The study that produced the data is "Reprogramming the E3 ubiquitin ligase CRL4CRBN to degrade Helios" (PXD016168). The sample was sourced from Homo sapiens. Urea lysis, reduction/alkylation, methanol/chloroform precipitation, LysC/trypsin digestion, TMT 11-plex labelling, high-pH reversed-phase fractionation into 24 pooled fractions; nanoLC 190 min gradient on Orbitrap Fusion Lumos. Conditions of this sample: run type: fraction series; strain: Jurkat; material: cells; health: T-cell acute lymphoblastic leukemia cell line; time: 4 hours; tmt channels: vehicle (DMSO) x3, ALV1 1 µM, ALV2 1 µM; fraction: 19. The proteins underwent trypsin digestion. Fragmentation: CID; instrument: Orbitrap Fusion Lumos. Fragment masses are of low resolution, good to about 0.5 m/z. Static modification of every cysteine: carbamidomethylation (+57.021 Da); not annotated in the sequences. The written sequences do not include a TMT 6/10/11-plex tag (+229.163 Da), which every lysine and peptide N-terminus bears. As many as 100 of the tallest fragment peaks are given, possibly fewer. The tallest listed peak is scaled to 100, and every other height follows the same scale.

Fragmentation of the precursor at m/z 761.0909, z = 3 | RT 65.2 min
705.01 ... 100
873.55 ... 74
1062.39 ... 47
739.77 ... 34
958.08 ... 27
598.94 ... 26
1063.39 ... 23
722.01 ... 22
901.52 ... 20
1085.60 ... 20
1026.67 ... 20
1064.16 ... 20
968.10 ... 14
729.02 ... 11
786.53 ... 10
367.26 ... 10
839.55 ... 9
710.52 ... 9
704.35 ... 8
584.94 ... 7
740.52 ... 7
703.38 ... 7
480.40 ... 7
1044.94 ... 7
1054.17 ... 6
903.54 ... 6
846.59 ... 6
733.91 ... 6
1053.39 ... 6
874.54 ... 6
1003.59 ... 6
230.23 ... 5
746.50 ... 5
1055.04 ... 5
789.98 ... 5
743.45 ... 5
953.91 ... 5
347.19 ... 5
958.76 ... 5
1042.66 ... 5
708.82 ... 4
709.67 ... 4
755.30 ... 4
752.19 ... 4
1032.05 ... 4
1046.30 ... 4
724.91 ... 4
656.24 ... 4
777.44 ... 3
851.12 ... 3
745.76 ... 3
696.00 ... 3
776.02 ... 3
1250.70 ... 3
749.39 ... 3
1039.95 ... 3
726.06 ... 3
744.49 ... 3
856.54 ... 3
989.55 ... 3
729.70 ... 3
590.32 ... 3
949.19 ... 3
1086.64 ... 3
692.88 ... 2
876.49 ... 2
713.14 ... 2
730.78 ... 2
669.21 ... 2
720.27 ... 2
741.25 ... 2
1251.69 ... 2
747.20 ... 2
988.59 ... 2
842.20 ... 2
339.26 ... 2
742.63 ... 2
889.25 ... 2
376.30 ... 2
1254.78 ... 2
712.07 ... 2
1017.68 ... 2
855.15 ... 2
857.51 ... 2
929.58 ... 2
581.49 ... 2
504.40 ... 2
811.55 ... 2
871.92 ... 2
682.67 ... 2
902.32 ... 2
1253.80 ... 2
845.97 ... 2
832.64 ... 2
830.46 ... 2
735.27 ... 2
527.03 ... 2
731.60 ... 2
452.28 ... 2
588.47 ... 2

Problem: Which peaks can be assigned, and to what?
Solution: 347.19 y3 +ATR; 590.32 y5 +NE; 703.38 y6 +I; 873.55 y8 +GL; 988.59 y9 +D; 1085.60 y10 +P; 722.01 y11(2+) +K; 786.53 y12(2+) +E; 851.12 y13(2+) +E; 901.52 y14(2+) +T; 958.08 y15(2+) +L; 367.26 b1 +H; 480.40 b2 +L; 710.52 b4 +TE; 839.55 b5 +E; 598.94 b6(2+) +K; 705.01 b8(2+) +PD; 789.98 b10(2+) +GL; 846.59 b11(2+) +I; 903.54 b12(2+) +N; 968.10 b13(2+) +E; 1003.59 b14(2+) +A; 1054.17 b15(2+) +T; 339.26 a1; 874.54 y8 13C; 1086.64 y10 13C

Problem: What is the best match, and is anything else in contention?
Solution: HLTEEKPDGLINEATR (99%)

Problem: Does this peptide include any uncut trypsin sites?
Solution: Zero missed sites.

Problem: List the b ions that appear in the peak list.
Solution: b1, b2, b4, b5, b6, b8, b10, b11, b12, b13, b14 and b15.

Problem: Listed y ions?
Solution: y3, y5, y6, y8, y9, y10, y11, y12, y13, y14 and y15.